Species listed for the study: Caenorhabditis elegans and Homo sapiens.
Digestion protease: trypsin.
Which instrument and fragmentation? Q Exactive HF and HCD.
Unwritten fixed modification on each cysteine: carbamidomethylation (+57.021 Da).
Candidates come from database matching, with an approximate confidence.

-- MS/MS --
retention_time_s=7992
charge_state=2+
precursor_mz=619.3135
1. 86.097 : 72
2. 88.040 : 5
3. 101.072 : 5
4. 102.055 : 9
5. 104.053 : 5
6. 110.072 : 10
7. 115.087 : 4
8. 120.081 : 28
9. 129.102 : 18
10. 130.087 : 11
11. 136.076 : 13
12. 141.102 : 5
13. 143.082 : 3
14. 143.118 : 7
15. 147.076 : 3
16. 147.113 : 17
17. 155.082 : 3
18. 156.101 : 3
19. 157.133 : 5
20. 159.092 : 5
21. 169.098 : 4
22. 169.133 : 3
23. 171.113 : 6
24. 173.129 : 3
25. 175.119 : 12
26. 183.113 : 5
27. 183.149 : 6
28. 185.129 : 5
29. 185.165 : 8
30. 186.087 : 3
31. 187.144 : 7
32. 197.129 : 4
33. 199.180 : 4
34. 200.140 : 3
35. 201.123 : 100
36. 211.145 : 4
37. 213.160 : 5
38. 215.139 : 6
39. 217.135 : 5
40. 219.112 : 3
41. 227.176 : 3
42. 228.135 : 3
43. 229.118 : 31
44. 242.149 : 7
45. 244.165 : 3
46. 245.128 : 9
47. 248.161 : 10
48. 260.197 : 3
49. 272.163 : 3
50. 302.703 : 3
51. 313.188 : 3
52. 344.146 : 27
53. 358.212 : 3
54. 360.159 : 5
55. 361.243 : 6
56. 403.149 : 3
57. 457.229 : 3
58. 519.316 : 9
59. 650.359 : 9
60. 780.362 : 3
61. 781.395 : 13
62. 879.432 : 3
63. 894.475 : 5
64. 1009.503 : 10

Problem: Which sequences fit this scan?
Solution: DIDIMMGTLTK
Reliability: 0.99
Runners-up: n/a

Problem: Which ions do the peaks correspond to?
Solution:
201.123	a_2
86.097	Imm-L/I
229.118	b_2
344.146	b_3
129.102	y_1-H2O
147.113	y_1
781.395	y_7
130.087	y_1-NH3
1009.503	y_9
248.161	y_2
519.316	y_5
650.359	y_6
187.144	int(TL-CO)
361.243	y_3
215.139	int(TL)
104.053	Imm-M
360.159	int(DIM)
894.475	y_8
88.040	a_1
197.129	int(TL-H2O)
457.229	b_4